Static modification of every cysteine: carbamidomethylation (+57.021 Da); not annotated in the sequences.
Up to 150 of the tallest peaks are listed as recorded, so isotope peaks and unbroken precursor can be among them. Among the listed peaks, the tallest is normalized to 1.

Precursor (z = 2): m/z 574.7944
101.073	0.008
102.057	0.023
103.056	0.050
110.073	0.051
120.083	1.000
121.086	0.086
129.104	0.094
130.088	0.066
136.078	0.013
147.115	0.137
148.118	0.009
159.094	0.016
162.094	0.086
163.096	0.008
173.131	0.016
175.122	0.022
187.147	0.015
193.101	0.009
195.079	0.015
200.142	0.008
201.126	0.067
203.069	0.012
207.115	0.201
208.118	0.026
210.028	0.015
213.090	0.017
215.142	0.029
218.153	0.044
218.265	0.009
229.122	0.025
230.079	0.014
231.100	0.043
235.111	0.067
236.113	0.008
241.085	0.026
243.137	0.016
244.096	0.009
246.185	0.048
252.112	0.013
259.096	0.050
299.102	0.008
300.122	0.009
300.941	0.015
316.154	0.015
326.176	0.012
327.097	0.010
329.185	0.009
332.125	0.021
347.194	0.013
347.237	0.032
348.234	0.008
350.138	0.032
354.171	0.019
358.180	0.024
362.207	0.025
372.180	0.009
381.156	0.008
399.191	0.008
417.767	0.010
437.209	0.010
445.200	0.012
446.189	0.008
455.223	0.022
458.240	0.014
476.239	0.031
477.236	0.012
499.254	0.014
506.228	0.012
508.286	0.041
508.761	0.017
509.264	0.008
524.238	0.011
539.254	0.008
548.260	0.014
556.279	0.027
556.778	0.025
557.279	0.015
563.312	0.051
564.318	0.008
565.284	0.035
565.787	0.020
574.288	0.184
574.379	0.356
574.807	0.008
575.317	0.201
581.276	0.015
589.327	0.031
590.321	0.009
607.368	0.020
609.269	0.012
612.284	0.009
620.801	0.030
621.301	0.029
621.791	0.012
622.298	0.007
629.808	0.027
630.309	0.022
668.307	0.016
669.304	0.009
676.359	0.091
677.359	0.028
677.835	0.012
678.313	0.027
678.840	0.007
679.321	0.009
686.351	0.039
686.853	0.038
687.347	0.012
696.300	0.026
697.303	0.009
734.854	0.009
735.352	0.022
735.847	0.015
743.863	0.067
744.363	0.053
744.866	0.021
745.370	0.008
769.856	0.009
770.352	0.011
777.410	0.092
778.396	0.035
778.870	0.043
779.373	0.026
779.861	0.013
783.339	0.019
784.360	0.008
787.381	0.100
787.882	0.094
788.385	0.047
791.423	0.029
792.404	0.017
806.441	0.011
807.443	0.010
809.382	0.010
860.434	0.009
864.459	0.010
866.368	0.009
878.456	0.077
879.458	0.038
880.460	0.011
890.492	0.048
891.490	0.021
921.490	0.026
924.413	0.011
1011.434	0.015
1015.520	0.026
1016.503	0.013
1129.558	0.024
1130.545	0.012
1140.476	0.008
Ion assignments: a1 (102.057), y1-H2O (129.104), y1-NH3 (130.088), y1 (147.115), y1 M+1 (148.118), y2-H2O (200.142), y2-NH3 (201.126), y2 (218.153), a2 (231.100), b2-H2O (241.085), b2 (259.096), y3-H2O (329.185), y3 (347.194), b3-H2O (354.171), b3 (372.180), b4-H2O (455.223), y4 (476.239), y5 (589.327), y6 (676.359), y6 M+1 (677.359), y7 (777.410), y8 (890.492), y8 M+1 (891.490)
Best hit: EELTSIEEAK
Confidence: almost certain, 99%
Chemical formula: C48H81N11O21 | Monoisotopic mass: 1147.5608 Da | Precursor error: +11.7 ppm | Explained intensity: 18% | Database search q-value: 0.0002 | Neutral mass: 1147.574 Da | Order taken from the database: none
Another precursor seems to contribute: FSDIENHSLDSETVK (3+), giving b2 (235.111), y2 (246.185), b3 (350.138), y5 (563.312), y7 (791.423), y8 (878.456), y9 (1015.520), y10 (1129.558)

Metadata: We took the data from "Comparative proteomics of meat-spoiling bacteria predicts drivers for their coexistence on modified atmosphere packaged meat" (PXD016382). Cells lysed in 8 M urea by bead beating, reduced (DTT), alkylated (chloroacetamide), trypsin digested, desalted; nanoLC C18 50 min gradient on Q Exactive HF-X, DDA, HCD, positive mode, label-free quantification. Recorded for this sample: material: bacterial cells; medium: meat simulation medium; time: exponential growth phase. Proteins were proteolysed with trypsin. The measurements used Q Exactive HF-X as the mass spectrometer and HCD for fragmentation.